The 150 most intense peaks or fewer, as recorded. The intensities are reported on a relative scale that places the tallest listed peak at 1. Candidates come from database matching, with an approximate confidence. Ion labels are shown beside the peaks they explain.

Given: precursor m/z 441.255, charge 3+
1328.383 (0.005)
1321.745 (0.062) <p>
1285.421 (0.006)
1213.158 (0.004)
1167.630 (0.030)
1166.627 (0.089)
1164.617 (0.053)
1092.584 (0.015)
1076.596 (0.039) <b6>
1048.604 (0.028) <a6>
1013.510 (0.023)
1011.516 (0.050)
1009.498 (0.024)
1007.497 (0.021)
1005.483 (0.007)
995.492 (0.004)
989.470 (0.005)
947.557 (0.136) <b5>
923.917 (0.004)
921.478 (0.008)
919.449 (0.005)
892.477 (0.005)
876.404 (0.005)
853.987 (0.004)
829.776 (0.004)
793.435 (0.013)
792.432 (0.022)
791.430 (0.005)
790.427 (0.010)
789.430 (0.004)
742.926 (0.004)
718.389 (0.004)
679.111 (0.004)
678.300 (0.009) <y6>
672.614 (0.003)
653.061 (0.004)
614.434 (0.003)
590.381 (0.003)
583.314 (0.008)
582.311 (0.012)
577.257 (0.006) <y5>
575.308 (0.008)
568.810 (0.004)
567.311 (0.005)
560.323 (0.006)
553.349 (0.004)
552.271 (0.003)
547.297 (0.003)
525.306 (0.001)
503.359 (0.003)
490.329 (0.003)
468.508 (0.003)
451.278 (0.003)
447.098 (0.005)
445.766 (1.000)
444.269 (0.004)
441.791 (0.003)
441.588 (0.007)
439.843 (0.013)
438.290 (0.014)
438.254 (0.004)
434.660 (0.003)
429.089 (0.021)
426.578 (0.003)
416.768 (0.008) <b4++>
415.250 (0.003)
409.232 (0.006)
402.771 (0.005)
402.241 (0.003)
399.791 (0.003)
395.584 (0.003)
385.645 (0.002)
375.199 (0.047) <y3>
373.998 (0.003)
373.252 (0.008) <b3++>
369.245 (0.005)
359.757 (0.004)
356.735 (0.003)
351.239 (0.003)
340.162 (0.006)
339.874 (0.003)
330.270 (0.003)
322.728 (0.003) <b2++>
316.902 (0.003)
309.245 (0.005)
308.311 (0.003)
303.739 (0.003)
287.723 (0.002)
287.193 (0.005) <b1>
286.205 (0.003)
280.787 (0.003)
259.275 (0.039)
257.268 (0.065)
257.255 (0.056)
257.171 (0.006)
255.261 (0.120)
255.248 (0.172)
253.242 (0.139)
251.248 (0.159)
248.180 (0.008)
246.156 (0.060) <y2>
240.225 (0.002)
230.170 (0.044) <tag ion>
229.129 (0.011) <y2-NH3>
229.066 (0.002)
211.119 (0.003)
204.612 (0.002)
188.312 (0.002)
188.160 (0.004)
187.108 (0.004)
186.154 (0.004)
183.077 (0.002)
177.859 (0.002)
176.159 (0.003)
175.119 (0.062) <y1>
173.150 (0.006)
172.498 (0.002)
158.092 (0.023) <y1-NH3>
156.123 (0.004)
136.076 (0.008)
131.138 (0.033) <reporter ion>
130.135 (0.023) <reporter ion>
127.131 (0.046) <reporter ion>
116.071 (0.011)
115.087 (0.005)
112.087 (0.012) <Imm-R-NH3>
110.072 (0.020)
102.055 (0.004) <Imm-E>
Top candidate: [+229.1629]-GK[+229.1629]TSDEAR (fairly confident, 90%)
Mods: a TMT 6/10/11-plex tag on the N-terminus and a TMT 6/10/11-plex tag on K2; Bonds covered: 7 of 7; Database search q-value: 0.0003; Neutral mass: 1320.743 Da; Order taken from the database: none

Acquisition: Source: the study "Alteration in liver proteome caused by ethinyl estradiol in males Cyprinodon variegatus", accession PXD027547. Source species: Cyprinodon variegatus. The sample: run type: fraction series; material: liver; sex: male; TMT mix: 5 ethinyl estradiol 100 ng/L pools and 5 solvent control (DMSO) pools; time: 7 days exposure. Digestion enzyme: trypsin. Acquired on LTQ Orbitrap Elite.